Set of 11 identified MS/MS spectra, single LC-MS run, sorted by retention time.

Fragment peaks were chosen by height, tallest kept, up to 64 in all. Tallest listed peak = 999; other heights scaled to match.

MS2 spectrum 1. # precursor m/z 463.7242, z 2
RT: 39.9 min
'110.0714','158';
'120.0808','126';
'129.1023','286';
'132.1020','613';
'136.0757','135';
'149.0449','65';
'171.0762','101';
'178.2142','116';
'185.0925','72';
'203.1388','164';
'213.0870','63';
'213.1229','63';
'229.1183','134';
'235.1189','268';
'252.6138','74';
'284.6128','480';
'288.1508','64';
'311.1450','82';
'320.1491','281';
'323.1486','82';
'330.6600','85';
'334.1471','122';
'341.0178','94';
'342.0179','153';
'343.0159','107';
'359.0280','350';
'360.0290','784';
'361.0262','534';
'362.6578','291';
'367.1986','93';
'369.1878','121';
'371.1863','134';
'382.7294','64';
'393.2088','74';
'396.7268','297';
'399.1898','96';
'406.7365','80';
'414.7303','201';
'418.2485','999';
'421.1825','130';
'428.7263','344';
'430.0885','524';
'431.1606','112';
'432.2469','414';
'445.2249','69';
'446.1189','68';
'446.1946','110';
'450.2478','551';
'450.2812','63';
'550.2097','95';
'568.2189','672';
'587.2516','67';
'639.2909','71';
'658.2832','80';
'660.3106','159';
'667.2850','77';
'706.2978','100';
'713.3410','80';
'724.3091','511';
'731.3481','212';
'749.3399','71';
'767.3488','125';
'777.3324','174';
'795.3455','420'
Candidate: HPGEM[Oxidation]VGAL [secure, 99%]
Chemical formula: C39H63N11O13S
Explained intensity: 37%
Order taken from the database: H1-P2, G3-E4
Labelled peaks:
- b5, 568.22
- y1, 132.10
- b7, 724.31
- b5 2+, 284.61
- b8, 795.35
- b7 2+, 362.66
- b2, 235.12
- b8-CH4SO, 731.35
- b8-H2O, 777.33
- y2, 203.14
- b7-CH4SO, 660.31
- immonium H, 110.07
- b4, 421.18
- a8, 767.35
- b6 2+, 334.15
- int PGEM[Oxidation], 431.16
- b7-H2O, 706.30
- b5-H2O, 550.21
- b6, 667.29
- a6, 639.29
- int PGEM[Oxidation]VG, 587.25

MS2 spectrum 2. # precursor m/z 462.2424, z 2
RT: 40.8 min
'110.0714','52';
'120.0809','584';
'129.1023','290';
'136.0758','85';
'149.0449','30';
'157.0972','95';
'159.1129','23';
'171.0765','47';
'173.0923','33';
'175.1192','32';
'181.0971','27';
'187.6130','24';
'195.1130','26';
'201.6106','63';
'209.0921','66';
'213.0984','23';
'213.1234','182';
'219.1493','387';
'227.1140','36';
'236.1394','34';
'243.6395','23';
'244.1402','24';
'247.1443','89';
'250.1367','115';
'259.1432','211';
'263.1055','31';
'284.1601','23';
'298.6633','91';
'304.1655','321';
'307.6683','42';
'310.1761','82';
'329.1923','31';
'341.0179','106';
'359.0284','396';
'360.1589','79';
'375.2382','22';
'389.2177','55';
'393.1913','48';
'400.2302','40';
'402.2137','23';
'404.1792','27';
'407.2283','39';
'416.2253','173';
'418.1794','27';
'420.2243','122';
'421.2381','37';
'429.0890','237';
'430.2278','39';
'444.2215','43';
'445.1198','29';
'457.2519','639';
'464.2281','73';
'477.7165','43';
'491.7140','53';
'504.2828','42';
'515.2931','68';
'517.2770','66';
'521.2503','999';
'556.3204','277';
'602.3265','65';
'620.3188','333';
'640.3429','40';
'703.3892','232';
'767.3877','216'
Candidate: GVFVGAAM[Oxidation]R [secure, 98%]
Chemical formula: C40H66N12O11S
Explained intensity: 54%
Order taken from the database: G1-V2
Labelled peaks:
- y5, 521.25
- y5-CH4SO, 457.25
- immonium F, 120.08
- y6, 620.32
- b3, 304.17
- a2, 129.10
- y6-CH4SO, 556.32
- y7-CH4SO, 703.39
- y7, 767.39
- b2, 157.10
- y4, 464.23
- b7, 602.33
- y3, 393.19
- y4-CH4SO, 400.23
- y1, 175.12
- y3-CH4SO, 329.19

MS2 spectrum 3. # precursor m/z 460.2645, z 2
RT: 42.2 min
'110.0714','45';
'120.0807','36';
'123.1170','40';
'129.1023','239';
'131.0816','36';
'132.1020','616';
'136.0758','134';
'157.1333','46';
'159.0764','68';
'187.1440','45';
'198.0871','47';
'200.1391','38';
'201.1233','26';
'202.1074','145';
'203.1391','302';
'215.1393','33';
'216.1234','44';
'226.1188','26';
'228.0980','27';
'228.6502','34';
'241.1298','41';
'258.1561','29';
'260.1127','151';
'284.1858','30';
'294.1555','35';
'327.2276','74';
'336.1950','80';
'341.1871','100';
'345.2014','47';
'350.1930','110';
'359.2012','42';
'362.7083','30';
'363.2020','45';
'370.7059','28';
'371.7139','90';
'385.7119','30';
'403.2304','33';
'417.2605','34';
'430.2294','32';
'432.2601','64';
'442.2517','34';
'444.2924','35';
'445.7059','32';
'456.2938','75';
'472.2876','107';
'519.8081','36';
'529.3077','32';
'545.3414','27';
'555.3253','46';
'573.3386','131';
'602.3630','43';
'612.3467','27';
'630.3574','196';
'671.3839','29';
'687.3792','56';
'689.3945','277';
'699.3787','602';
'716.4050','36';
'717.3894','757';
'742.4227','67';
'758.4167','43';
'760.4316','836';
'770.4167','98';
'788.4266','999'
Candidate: TRTLTGSAL [secure, 99%]
Chemical formula: C38H70N12O14
Explained intensity: 72%
Order taken from the database: T1-R2
Labelled peaks:
- b8, 788.43
- a8, 760.43
- b7, 717.39
- y1, 132.10
- b7-H2O, 699.38
- y2, 203.14
- a7, 689.39
- b6, 630.36
- b5, 573.34
- b7-H2O 2+, 350.19
- b4, 472.29
- b8-H2O, 770.42
- int TG, 159.08
- b5-H2O, 555.33
- int TL-CO, 187.14
- a6, 602.36
- b3, 359.20
- b2-NH3, 241.13
- int TG-CO, 131.08
- a4, 444.29
- int TL, 215.14
- y5-H2O, 430.23
- b8-H2O 2+, 385.71
- b2, 258.16
- a5, 545.34
- b6-H2O, 612.35

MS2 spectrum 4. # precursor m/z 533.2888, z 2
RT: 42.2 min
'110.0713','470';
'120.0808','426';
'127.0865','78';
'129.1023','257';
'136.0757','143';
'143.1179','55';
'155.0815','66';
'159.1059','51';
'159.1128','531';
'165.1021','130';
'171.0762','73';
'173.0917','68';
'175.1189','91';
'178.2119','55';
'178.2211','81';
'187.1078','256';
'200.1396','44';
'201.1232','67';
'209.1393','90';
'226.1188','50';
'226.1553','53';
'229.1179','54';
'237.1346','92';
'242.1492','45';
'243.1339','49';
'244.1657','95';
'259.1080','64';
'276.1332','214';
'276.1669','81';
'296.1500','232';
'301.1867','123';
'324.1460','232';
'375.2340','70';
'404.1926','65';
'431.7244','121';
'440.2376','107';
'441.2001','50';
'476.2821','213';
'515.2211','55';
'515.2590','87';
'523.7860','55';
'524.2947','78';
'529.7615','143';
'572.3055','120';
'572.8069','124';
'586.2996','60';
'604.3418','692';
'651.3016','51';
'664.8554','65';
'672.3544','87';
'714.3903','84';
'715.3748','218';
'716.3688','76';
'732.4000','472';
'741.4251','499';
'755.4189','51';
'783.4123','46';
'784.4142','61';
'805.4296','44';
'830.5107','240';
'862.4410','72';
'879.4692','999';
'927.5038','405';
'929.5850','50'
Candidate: SVFQQTVTR [secure, 99%]
Chemical formula: C46H76N14O15
Explained intensity: 48%
Order taken from the database: S1-V2
Labelled peaks:
- y7, 879.47
- y5, 604.34
- a2, 159.11
- y6, 732.40
- immonium F, 120.08
- b2, 187.11
- y6-NH3, 715.37
- int FQ, 276.13
- y4, 476.28
- y7-NH3 2+, 431.72
- y7 2+, 440.24
- y1, 175.12
- y6-H2O, 714.39
- y2, 276.17
- y7-NH3, 862.44
- y3, 375.23
- int TV, 201.12
- int FQQ, 404.19

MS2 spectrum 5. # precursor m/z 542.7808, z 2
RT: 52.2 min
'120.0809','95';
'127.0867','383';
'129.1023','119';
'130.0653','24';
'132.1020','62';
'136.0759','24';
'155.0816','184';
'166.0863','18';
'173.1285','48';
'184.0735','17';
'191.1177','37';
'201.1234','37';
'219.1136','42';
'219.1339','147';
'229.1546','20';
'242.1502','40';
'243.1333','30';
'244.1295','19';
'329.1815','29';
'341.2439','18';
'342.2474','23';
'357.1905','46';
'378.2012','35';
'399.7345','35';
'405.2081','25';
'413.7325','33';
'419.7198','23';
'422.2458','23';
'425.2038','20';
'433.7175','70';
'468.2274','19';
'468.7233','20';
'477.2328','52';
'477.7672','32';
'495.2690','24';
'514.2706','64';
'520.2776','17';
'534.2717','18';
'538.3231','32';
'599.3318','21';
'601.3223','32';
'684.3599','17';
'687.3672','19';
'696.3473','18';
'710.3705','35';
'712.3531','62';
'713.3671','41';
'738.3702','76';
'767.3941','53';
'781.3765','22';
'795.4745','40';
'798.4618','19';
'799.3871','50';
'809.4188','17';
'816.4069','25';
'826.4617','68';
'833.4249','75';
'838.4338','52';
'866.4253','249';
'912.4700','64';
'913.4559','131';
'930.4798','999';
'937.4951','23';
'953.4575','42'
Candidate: GPPSRGWQSL [secure, 99%]
Chemical formula: C48H73N15O14
Explained intensity: 69%
Order taken from the database: S4-R5, G6-W7
Labelled peaks:
- y8, 930.48
- a2, 127.09
- b8, 866.43
- b2, 155.08
- y2, 219.13
- y8-NH3, 913.46
- b7, 738.37
- y7, 833.42
- b8 2+, 433.72
- y8-H2O, 912.47
- y9 2+, 514.27
- y1, 132.10
- int PSRGWQ, 712.35
- b9 2+, 477.23
- a8, 838.43
- b9, 953.46
- y2-H2O, 201.12
- a7, 710.37
- y3-H2O, 329.18
- y7-NH3, 816.41
- b5, 495.27
- b8-NH3 2+, 425.20
- b9-NH3 2+, 468.72
- b9-H2O 2+, 468.23
- precursor-NH3 2+, 534.27

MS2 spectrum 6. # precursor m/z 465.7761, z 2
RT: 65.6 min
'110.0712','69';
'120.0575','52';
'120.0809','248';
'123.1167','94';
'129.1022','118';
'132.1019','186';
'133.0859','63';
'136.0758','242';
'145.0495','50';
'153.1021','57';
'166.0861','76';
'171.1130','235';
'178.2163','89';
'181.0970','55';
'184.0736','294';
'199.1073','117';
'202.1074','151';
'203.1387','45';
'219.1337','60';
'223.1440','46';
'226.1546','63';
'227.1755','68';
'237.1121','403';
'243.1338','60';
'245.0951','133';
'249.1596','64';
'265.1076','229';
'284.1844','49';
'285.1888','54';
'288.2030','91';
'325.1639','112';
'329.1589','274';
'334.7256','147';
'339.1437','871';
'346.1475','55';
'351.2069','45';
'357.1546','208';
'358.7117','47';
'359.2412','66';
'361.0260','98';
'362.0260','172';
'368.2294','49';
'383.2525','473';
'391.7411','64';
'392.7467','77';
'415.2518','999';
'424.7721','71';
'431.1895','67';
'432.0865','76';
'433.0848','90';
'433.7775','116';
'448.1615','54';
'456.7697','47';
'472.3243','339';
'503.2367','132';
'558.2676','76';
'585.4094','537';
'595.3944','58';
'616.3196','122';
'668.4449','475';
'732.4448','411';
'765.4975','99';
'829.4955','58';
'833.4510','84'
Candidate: TPM[Oxidation]LLRAL [secure, 99%]
Chemical formula: C41H75N11O11S
Explained intensity: 42%
Order taken from the database: none
Labelled peaks:
- y7 2+, 415.25
- y5, 585.41
- y6-CH4SO, 668.44
- y7-CH4SO 2+, 383.25
- y6, 732.44
- y4, 472.32
- a2, 171.11
- y1, 132.10
- b2, 199.11
- precursor-CH4SO 2+, 433.78
- y7-CH4SO, 765.50
- y3, 359.24
- y7, 829.50
- b2-H2O, 181.10
- b3, 346.15
- precursor-H2O 2+, 456.77
- y2, 203.14

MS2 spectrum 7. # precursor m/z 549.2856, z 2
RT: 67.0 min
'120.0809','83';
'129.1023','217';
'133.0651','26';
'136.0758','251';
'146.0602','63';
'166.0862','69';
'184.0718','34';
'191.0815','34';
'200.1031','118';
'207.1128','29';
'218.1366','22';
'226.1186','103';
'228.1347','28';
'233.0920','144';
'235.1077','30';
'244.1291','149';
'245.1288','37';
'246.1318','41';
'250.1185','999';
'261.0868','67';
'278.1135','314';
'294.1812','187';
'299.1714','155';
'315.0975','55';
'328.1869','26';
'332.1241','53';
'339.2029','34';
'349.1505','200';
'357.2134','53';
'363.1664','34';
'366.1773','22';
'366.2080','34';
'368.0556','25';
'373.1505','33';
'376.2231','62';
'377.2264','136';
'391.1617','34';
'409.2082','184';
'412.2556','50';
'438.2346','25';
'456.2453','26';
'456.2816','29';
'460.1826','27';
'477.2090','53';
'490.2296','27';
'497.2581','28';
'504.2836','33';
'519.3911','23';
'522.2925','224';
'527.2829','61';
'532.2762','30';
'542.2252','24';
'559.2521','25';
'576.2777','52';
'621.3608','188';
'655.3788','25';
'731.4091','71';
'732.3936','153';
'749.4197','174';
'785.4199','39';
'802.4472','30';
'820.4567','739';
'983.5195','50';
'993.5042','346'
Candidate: NYAQVLDKF [secure, 99%]
Chemical formula: C51H76N12O15
Explained intensity: 74%
Order taken from the database: none
Labelled peaks:
- a2, 250.12
- y7, 820.46
- b2, 278.11
- immonium Y, 136.08
- y4, 522.29
- b3, 349.15
- y5, 621.36
- y2, 294.18
- y3, 409.21
- y6, 749.42
- int AQV, 299.17
- y6-NH3, 732.39
- int DK, 244.13
- int AQ, 200.10
- immonium F, 120.08
- y6-H2O, 731.41
- y1, 166.09
- b2-NH3, 261.09
- b3-NH3, 332.12
- int LDK, 357.21
- b4, 477.21
- b5, 576.28
- int AQVL, 412.26
- y8, 983.52
- y6-H2O 2+, 366.21
- int YAQ, 363.17
- y4-H2O, 504.28
- y7-H2O, 802.45
- int YA, 235.11
- int YA-CO, 207.11
- int VLDK, 456.28
- int QV, 228.13
- b4-NH3, 460.18
- int QVLD, 456.25
- int VLD, 328.19
- b5-NH3, 559.25

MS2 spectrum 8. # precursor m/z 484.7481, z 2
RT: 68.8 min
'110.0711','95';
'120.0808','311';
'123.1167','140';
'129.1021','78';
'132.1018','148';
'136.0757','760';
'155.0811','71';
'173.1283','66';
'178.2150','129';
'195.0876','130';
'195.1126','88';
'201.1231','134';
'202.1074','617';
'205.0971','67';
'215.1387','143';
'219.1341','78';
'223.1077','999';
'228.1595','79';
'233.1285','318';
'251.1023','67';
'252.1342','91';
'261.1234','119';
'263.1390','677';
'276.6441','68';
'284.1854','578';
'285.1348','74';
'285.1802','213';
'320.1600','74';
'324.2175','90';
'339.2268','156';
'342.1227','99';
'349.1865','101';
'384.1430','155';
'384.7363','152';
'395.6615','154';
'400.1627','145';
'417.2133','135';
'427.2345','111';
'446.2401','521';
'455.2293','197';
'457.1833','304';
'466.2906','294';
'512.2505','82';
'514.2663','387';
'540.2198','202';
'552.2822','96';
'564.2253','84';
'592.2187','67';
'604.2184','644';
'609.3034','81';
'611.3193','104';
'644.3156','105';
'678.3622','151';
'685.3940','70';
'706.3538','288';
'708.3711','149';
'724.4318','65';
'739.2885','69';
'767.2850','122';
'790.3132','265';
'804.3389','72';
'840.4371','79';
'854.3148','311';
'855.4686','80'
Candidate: PYPPPPGPF [secure, 99%]
Chemical formula: C50H65N9O11
Explained intensity: 36%
Order taken from the database: P1-Y2, P8-F9
Labelled peaks:
- immonium Y, 136.08
- y2, 263.14
- int PPPPG, 446.24
- y5, 514.27
- a2, 233.13
- immonium F, 120.08
- b7, 706.35
- b4, 455.23
- a7, 678.36
- y7, 708.37
- y4, 417.21
- b2, 261.12
- a4, 427.23
- y6, 611.32
- int PPPG, 349.19
- b5, 552.28
- int PPG, 252.13
- y3, 320.16

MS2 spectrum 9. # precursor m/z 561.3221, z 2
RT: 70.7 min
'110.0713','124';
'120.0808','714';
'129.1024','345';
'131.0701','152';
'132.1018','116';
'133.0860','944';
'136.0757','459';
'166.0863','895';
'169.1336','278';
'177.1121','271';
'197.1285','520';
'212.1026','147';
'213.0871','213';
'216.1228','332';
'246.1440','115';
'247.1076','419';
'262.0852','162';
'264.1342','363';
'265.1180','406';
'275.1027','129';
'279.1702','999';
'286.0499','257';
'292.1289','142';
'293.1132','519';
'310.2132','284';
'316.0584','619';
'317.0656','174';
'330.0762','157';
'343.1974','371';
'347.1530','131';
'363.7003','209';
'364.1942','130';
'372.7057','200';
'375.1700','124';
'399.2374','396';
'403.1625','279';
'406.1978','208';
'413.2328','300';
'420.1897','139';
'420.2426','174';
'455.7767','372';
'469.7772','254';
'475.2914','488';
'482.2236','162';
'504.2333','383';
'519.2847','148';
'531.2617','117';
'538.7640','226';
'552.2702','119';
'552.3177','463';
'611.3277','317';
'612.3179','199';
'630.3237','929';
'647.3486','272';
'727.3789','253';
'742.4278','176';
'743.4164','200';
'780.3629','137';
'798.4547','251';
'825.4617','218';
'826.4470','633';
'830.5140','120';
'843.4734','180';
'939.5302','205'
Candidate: QYQKVPVLF [secure, 99%]
Chemical formula: C55H84N12O13
Explained intensity: 52%
Order taken from the database: Q1-Y2, K4-V5
Labelled peaks:
- y2, 279.17
- b5-NH3, 630.32
- y1, 166.09
- immonium F, 120.08
- b7-NH3, 826.45
- int VP, 197.13
- y4, 475.29
- precursor-H2O 2+, 552.32
- immonium Y, 136.08
- a2, 264.13
- b7-H2O 2+, 413.23
- int PVL, 310.21
- b3-NH3, 403.16
- int VP-CO, 169.13
- b5, 647.35
- b8-H2O 2+, 469.78
- b6-NH3, 727.38
- b7-H2O, 825.46
- b6-H2O 2+, 363.70
- b8-NH3, 939.53
- b6 2+, 372.71
- b7, 843.47
- b2, 292.13
- b3, 420.19
- b6-NH3 2+, 364.19
- b2-NH3, 275.10
- y7, 830.51
- b4-NH3, 531.26

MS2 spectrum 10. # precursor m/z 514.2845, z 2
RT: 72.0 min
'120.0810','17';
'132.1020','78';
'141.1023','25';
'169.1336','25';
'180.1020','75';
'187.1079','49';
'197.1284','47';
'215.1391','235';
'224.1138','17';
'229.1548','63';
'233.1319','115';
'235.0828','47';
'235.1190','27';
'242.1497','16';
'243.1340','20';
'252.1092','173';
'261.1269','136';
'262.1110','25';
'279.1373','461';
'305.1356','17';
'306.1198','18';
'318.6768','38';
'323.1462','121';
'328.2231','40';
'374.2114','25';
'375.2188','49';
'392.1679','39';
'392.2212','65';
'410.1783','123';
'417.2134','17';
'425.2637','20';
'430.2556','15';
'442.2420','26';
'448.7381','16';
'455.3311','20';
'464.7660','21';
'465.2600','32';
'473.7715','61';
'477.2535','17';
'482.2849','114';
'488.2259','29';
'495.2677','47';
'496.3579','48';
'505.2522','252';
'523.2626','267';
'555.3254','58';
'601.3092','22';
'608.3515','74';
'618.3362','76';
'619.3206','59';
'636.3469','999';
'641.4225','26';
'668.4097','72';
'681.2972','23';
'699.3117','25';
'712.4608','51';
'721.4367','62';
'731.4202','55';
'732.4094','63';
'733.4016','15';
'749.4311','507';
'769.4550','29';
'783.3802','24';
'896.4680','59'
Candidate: NHASILIM[Oxidation]L [secure, 99%]
Chemical formula: C45H78N12O13S
Explained intensity: 80%
Order taken from the database: N1-H2
Labelled peaks:
- b6, 636.35
- b7, 749.43
- y2, 279.14
- b5, 523.26
- b5-H2O, 505.25
- y2-CH4SO, 215.14
- b2, 252.11
- y2-H2O, 261.13
- b4, 410.18
- b3, 323.15
- precursor-CH4SO 2+, 482.28
- y1, 132.10
- b6-H2O, 618.34
- a6, 608.35
- y3, 392.22
- b7-NH3, 732.41
- a7, 721.44
- b8, 896.47
- b6-NH3, 619.32
- b7-H2O, 731.42
- y7-CH4SO, 712.46
- b7 2+, 375.22
- b2-NH3, 235.08
- a5, 495.27
- y3-CH4SO, 328.22
- b4-H2O, 392.17
- b6 2+, 318.68
- y6-CH4SO, 641.42
- y3-H2O, 374.21
- b3-NH3, 306.12
- a2, 224.11
- b3-H2O, 305.14
- b8 2+, 448.74
Probable second peptide in the scan: RVADILTQL (2+, m/z 514.81): b4 442.24, b5 555.33, b6 668.41, b7 769.46

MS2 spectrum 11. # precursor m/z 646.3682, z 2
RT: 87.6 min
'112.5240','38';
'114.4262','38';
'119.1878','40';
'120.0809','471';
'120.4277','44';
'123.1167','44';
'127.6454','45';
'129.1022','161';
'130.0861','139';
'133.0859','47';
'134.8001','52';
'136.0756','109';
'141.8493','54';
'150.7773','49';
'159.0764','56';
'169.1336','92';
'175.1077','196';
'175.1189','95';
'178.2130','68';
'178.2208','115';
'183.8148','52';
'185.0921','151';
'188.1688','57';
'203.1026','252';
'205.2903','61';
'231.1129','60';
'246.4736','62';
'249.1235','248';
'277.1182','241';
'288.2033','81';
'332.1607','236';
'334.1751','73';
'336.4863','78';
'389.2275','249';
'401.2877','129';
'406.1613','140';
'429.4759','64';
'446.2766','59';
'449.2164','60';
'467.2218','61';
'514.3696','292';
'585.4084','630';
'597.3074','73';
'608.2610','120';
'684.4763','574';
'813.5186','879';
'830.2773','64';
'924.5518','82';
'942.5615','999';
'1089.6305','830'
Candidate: TTFEEVALLLR [secure, 99%]
Chemical formula: C59H98N14O18
Explained intensity: 75%
Order taken from the database: none
Labelled peaks:
- y8, 942.56
- y7, 813.52
- y9, 1089.63
- y5, 585.41
- y6, 684.48
- immonium F, 120.08
- y4, 514.37
- b2, 203.10
- int TF, 249.12
- int FE, 277.12
- b3-H2O, 332.16
- a2, 175.11
- b2-H2O, 185.09
- int FEE, 406.16
- y3, 401.29
- b5, 608.26
- y1, 175.12
- y8-H2O, 924.55
- y2, 288.20
- int TF-H2O, 231.11

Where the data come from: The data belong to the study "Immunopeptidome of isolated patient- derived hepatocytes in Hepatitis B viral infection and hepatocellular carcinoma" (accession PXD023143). This sample is of Homo sapiens origin. HLA-I immunoprecipitation from isolated hepatocytes; peptides eluted with 0.15% TFA, 10 kDa filtered, C18/HLB desalted; nanoLC (50 cm C18, 2 h gradient) on Orbitrap Fusion Lumos, positive mode, DDA with HCD fragmentation. Conditions of this sample: extract: HLA-I bound peptides (immunoprecipitation). Undigested sample; no protease applied. Instrument: Orbitrap Fusion Lumos; fragmentation: HCD.